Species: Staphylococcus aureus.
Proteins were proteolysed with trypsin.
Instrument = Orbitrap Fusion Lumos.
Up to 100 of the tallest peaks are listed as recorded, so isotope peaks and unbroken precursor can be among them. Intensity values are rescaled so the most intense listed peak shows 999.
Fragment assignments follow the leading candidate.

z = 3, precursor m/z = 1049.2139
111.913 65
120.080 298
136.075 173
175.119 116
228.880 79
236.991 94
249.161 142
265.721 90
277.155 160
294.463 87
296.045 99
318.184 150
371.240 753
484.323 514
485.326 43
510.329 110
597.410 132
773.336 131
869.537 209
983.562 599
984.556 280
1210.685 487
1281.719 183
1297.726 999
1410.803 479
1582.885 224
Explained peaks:
1297.726: y12
371.240: y3
983.562: y9
484.323: y4
1210.685: y11
1410.803: y13
120.080: F immonium
1582.885: y15
869.537: y8
136.075: Y immonium
318.184: b3
597.410: y5
175.119: y1
485.326: y4 iso1
Best candidate: GLFYEDVYTQSLFTALSNLNSNAILPVR
Posterior probability: 0.90
Chemical formula: C144H221N35O44
Calculated mass: 3144.6132 Da
Error: +2.1 ppm
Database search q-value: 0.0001
Observed mass: 3144.620 Da
Specificity: one end was not made by the enzyme
Order not shown by the fragments: G1-F3, Y4-F13, T14-A15, N18-L19, S21-A23, P26-V27